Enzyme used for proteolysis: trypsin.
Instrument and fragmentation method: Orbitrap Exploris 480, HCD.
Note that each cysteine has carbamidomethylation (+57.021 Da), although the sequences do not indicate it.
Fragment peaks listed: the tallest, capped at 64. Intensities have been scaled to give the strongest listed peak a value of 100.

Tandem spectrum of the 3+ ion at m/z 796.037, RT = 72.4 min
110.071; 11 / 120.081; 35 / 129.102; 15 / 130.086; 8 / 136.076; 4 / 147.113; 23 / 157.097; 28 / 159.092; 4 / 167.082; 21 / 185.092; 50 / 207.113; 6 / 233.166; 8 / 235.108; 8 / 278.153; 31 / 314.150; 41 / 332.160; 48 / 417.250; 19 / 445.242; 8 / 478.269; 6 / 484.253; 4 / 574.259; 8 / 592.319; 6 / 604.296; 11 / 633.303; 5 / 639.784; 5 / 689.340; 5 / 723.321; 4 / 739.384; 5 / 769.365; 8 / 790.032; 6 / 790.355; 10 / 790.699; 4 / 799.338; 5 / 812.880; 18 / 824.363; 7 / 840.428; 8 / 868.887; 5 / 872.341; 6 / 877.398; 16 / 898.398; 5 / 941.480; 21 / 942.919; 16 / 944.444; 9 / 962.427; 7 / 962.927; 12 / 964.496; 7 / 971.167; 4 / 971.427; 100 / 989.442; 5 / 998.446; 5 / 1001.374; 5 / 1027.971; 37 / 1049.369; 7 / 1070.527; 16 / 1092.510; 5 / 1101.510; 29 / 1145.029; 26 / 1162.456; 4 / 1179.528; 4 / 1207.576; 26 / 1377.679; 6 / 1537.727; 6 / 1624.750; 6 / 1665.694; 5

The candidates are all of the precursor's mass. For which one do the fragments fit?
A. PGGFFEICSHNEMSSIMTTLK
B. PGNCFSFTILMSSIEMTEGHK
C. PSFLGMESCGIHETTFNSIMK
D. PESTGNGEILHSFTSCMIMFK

It's C: PSFLGMESCGIHETTFNSIMK. The b and y ions that match come to 2 for A, 3 for B, 30 for C and 2 for D.

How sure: 99%
Fragment assignments: H immonium 110.071, F immonium 120.081, y1-H2O 129.102, y1-NH3 130.086, y1 147.113, a2 157.097, b2-H2O 167.082, b2 185.092, SF-CO internal 207.113, SF internal 235.108, y2 278.153, b3-H2O 314.150, b3 332.160, a4 417.250, b4 445.242, y4 478.269, b5-H2O 484.253, y5 592.319, y10 2+ 604.296, b6 633.303, y12 2+ 689.340, b13 2+ 723.321, y6 739.384, y13 2+ 769.365, p-H2O 3+ 790.032, p-NH3 3+ 790.355, y14 2+ 812.880, b15 2+ 824.363, y7 840.428, y15-NH3 2+ 868.887, y15 2+ 877.398, y8 941.480, y16 2+ 942.919, y17-H2O 2+ 962.427, y17-NH3 2+ 962.927, y17 2+ 971.427, b18-H2O 2+ 989.442, b18 2+ 998.446, y18 2+ 1027.971, y9 1070.527, y19-H2O 2+ 1092.510, y19 2+ 1101.510, y20 2+ 1145.029, b11 1179.528, y10 1207.576, y12 1377.679, y13 1537.727, y14 1624.750